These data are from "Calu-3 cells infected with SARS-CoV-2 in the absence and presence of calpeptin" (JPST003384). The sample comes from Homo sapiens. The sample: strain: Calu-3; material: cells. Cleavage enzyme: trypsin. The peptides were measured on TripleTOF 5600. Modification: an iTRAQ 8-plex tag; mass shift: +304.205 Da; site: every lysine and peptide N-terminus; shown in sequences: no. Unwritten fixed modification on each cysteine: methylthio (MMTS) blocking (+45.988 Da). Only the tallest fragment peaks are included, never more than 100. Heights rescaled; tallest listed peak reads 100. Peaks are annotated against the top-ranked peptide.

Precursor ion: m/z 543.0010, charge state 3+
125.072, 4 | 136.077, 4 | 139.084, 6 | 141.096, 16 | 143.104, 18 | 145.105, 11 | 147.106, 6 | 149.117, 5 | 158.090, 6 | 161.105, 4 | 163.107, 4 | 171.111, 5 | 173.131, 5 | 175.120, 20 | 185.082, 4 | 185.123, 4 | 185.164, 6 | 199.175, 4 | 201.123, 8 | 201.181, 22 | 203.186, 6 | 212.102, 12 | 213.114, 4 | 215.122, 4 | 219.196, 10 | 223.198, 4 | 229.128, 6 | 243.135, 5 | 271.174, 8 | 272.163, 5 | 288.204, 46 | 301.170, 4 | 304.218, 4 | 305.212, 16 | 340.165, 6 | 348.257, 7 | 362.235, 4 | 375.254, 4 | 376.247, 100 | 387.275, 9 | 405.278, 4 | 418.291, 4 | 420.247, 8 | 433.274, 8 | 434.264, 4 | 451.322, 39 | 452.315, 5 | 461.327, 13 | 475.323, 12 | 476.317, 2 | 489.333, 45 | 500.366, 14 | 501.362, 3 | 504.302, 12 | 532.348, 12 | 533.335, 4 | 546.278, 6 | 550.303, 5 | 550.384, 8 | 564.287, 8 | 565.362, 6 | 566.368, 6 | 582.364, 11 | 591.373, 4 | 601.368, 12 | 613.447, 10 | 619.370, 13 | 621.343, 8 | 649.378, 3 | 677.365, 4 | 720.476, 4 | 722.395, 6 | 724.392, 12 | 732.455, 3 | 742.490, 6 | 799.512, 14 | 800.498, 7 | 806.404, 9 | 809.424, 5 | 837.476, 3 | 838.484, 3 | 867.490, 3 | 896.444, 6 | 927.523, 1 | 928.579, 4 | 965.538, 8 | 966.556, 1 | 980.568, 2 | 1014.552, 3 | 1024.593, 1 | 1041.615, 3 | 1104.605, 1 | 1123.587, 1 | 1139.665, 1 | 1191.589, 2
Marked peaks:
ion	m/z
y1 +R	175.120
y2 +I	288.204
y3 +V	387.275
y4 +L	500.366
y5 +I	613.447
y6 +E	742.490
y7 +G	799.512
y9 +NQ	1041.615
b1 +A	376.247
b2 +I	489.333
b7	1014.552
y1-NH3	158.090
y2-NH3	271.174
y9-NH3	1024.593
b6-H2O	867.490
a1	348.257
int(PNQ)	340.165
Suggested sequence: AIPNQGEILVIR, probability 99%
PTMs: only the fixed ones
Molecular formula: C66[13C]7H127N20[15N]O20
Theoretical neutral mass: 1625.9771 Da
Matched intensity: 36%
Backbone bonds with an ion: 10 of 11
Protein: Dynamin-2 (DNM2, P50570)
Taxon: Homo sapiens
Measured neutral mass: 1625.981 Da
Residues whose order the peaks leave open: N4-Q5